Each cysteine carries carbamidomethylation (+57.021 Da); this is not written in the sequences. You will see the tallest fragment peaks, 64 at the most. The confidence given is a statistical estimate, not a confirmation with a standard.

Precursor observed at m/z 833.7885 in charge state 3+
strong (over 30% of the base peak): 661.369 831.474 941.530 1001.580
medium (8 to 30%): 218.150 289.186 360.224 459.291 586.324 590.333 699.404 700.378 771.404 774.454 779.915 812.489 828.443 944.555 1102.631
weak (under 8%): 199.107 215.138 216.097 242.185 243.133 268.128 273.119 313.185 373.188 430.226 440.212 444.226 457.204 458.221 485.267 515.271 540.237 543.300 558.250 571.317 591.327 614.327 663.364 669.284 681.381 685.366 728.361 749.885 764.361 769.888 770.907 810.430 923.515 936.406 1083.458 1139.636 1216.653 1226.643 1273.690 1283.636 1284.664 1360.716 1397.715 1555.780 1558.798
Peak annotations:
218.150  y2
289.186  y3
360.224  y4
459.291  y5
590.333  y6
661.369  y7
774.454  y8
831.474  y9
944.555  y10
1001.580  y11
1102.631  y12
1216.653  y13
1273.690  y14
1360.716  y15
1558.798  y17
779.915  y17++
242.185  b2
485.267  b5
586.324  b6
699.404  b7
812.489  b8
941.530  b9
1139.636  b11
1226.643  b12
1397.715  b14
749.885  b15++
1555.780  b16
543.300  y12-NH3++
770.907  y17-H2O++
771.404  y17-NH3++
681.381  b7-H2O
923.515  b9-H2O
769.888  b16-NH3++
199.107  int. PT
215.138  int. TI
216.097  int. NT
243.133  int. IE
273.119  int. GNT
313.185  int. VAAA
373.188  int. GLAM
457.204  int. PTSGN
558.250  int. PTSGNT
Peptide matches:
1. LKAGDTIIEPTSGNTGIGLAMVAAAK (99%)
Error: +0.9 ppm; Share of listed intensity explained: 83%; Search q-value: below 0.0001; Protein match: Cysteine synthase (BATR1942_18975, A0ABN3ZKM5); Taxon: Bacillus atrophaeus; Neutral mass: 2498.344 Da; Residues the ladder does not order: L1-K2, A3-D5, P10-T11, A25-K26

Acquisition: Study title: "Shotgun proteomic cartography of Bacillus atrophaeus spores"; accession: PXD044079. Sample: Bacillus atrophaeus ATCC 9372. Sample details: strain: ATCC 9372; material: spores; extract: SDS-PAGE single band, trypsin digest. Enzyme: trypsin. Note that the instrument was Q Exactive HF.